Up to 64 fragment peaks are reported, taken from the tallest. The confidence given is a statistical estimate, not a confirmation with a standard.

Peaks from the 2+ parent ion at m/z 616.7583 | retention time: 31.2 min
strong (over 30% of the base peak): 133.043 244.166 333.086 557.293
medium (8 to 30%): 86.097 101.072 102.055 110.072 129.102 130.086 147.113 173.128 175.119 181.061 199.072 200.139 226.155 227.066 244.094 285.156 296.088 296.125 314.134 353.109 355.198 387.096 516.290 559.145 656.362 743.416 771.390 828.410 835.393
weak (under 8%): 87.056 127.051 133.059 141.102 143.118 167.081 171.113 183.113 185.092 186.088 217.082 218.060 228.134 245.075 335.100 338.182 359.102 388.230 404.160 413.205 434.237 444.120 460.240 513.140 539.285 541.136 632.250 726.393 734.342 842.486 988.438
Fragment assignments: 147.113 is y1 +K | 244.166 is y2 +P | 460.240 is y4 +SE | 557.293 is y5 +P | 656.362 is y6 +V | 771.390 is y7 +D | 828.410 is y8 +G | 988.438 is y9 +C[Carbamidomethyl] | 245.075 is b2 +ED | 129.102 is y1-H2O | 130.086 is y1-NH3 | 226.155 is y2-H2O | 355.198 is y3-H2O | 539.285 is y5-H2O | 227.066 is b2-H2O | 387.096 is b3-H2O | 444.120 is b4-H2O | 559.145 is b5-H2O | 102.055 is a1 | 217.082 is a2 | 167.081 is int PS-H2O | 185.092 is int PS | 218.060 is int C[Carbamidomethyl]G | 296.125 is int PSE-H2O | 314.134 is int PSE | 333.086 is int DC[Carbamidomethyl]G | 413.205 is int VPSE | 133.043 is immonium C(cam)
Top candidate: EDC[Carbamidomethyl]GDVPSEPK
Reliability: almost certain, 99%
PTMs: carbamidomethylation on C3
Calculated monoisotopic mass: 1231.5027 Da
Matched intensity: 66%
Cleavages seen: 8 of 10
Protein match: Sodium/potassium-transporting ATPase subunit beta-1 (ATP1B1, P05026)
Protein positions: 124-134
Measured neutral mass: 1231.502 Da
Order not fixed by the main ion series: E1-D2, S8-E9

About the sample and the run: Material from Homo sapiens was analysed. Sample conditions: material: colon mucosa biopsy (sigmoid); clinical group: ulcerative colitis (non-inflamed tissue); method: nanoLC C18, Q Exactive Plus, positive DDA, label-free. MS/MS fragmentation: HCD.